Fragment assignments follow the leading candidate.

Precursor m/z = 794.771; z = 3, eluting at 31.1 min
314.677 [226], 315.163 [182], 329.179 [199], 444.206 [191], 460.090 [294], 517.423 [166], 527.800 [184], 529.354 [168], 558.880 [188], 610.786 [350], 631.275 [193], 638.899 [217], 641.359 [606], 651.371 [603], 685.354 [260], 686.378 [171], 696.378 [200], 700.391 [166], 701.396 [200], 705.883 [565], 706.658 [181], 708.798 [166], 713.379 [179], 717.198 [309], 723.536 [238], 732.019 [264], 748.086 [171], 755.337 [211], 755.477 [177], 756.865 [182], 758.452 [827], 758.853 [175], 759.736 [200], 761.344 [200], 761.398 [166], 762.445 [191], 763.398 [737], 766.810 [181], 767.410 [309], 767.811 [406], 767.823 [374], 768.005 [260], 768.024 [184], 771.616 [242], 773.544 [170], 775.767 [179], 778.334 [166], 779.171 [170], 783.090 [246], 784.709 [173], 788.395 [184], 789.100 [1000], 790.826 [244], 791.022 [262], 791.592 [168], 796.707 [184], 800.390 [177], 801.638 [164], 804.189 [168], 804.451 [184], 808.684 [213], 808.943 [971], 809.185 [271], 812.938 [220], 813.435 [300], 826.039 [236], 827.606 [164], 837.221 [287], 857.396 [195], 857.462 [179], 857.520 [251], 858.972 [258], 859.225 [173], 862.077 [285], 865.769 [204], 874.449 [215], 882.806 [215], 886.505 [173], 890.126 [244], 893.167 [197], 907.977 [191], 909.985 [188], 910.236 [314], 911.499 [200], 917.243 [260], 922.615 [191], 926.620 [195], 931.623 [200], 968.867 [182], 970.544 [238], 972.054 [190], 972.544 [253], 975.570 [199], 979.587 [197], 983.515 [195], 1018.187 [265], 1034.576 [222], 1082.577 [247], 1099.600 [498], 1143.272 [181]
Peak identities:
ion	m/z
y4	529.354
y7	758.452
y8	857.520
y9	972.544
y13^2	700.391
y18^2	970.544
y19^2	1034.576
y21^3	775.767
b3	315.163
b6	685.354
b9	983.515
b10	1082.577
b12^2	641.359
b13^2	705.883
b14^2	763.398
b15^2	812.938
parent-NH3^3	789.100
int. KAED	444.206
b15^2+i	813.435
Proposed sequence: GKEQELVQAVKAEDVGTAQRLL (0.90)
Chemical formula: C102H176N30O35
Matched intensity: 27%
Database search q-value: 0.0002
From protein: Caskin-1 (Caskin1, Q6P9K8)
Precursor neutral mass: 2381.291 Da

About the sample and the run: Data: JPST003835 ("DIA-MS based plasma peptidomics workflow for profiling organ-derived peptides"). The sample derives from Mus musculus. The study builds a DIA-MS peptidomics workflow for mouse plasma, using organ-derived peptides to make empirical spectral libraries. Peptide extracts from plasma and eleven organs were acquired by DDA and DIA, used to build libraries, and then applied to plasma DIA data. The sample: material: cerebellum; extract: endogenous peptide extract. No digest: the peptides were measured without adding a protease. The data come from timsTOF HT.